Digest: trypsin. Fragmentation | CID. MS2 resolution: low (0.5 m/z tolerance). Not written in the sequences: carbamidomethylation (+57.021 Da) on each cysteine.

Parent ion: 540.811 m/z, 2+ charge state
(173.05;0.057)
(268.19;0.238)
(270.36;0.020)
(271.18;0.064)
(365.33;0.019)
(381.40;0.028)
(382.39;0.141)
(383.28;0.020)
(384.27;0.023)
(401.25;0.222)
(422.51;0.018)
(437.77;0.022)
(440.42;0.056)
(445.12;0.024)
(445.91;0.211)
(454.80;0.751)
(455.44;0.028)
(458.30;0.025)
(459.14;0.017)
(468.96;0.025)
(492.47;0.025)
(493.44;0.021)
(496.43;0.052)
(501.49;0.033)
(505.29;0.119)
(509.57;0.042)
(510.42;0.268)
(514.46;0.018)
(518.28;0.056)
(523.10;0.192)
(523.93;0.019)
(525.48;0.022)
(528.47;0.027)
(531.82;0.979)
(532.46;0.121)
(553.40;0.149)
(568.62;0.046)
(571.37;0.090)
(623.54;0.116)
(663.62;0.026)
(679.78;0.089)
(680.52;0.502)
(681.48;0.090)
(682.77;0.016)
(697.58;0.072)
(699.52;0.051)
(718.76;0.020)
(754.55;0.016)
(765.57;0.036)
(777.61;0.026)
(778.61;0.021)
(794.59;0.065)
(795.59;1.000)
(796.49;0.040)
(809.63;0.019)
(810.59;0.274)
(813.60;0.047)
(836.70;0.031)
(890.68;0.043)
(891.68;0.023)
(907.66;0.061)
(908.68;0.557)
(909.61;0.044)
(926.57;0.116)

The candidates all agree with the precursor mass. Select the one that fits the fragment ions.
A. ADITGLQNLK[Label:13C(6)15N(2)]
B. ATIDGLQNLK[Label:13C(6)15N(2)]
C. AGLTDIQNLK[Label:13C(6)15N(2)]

B fits best.

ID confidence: confident, 99%
Marked peaks: 173.05 b2+; 268.19 b3-H2O+ or y2+; 382.39 y3+; 401.25 b4+; 440.42 b5-H2O+; 445.91 y8-H2O++; 454.80 y8++; 458.30 b5+; 492.47 y4-H2O+; 505.29 y9++; 510.42 y4+; 531.82 precursor-H2O++; 553.40 b6-H2O+; 571.37 b6+; 623.54 y5+; 680.52 y6+; 699.52 b7+; 777.61 y7-H2O+; 795.59 y7+; 813.60 b8+; 890.68 y8-H2O+; 908.68 y8+; 926.57 b9+